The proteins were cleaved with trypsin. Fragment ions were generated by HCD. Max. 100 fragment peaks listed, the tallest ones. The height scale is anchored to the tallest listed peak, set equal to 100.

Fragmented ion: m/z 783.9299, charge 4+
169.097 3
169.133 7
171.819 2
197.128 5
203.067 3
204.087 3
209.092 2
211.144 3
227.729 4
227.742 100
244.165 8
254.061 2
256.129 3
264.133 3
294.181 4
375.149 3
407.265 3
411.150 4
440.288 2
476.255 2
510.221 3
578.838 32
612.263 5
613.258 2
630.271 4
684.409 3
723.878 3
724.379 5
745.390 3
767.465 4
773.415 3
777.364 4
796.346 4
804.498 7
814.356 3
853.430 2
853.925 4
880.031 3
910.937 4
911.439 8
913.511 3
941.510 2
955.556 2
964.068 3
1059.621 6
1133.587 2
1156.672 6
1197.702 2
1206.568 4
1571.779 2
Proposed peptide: SADTPSAPSPPPTPAPVPVPLPPSAPAPVPVPK
Reliability: 0.90
Modified residues: none | Calculated monoisotopic mass: 3131.6907 Da | Cleavages seen: 10 of 32 | Observed mass: 3131.690 Da | Order not fixed by the main ion series: S1-T4, P5-A7, P8-S9, P10-T13, P14-A15, P16-L21, P23-A25, P26-V29, P30-V31, P32-K33
Peak identities: 244.165 (y2 +PK) | 440.288 (y4 +PV) | 804.498 (y8) | 1059.621 (y11 +PSA) | 1156.672 (y12 +P) | 578.838 (y12^2) | 880.031 (y18^2) | 964.068 (y20^2 +PA) | 375.149 (b4) | 630.271 (b7 +PSA) | 814.356 (b9 +PS) | 1206.568 (b13) | 955.556 (y20-NH3^2) | 612.263 (b7-H2O) | 796.346 (b9-H2O) | 256.129 (int(PSA)) | 294.181 (int(PVP)) | 407.265 (int(PVPL))